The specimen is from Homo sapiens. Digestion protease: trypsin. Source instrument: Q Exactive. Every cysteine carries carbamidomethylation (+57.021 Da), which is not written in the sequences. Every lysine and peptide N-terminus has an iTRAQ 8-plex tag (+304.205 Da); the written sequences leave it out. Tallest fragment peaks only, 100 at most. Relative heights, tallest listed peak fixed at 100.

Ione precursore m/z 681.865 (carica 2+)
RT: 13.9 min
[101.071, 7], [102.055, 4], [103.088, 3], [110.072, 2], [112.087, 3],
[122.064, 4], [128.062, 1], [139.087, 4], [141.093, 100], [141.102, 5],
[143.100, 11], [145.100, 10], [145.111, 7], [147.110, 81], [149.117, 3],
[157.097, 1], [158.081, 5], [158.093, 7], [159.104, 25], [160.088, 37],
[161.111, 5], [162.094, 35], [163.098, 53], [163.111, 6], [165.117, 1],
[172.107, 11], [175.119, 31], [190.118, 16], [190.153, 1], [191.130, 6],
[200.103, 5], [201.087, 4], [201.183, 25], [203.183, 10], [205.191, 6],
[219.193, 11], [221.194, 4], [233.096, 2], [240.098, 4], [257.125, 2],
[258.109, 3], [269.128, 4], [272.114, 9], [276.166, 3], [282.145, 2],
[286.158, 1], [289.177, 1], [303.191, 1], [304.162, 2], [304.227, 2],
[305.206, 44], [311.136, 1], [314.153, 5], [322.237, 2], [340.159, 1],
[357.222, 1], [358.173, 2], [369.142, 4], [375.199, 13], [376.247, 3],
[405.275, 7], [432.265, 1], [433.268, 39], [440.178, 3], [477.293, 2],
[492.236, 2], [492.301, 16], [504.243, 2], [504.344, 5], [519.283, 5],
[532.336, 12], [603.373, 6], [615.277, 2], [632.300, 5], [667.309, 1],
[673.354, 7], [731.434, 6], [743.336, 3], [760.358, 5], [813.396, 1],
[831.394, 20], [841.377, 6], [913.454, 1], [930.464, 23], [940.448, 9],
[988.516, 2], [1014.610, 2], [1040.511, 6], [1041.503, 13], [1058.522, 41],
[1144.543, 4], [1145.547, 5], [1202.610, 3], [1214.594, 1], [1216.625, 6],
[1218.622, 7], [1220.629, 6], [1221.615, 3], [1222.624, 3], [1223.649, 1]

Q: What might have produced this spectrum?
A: QVAQQEAER
Certainty: confident, 99%

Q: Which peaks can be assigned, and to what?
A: [(101.071, "imm. Q"), (102.055, "imm. E"), (112.087, "imm. R-17"), (158.093, "y1-17"), (175.119, "y1"), (304.162, "y2"), (358.173, "y3-17"), (375.199, "y3"), (405.275, "a1"), (433.268, "b1"), (504.243, "y4"), (504.344, "a2"), (532.336, "b2"), (603.373, "b3"), (615.277, "y5-17"), (632.300, "y5"), (673.354, "parent-17(2+)"), (731.434, "b4"), (743.336, "y6-17"), (760.358, "y6"), (831.394, "y7"), (930.464, "y8")]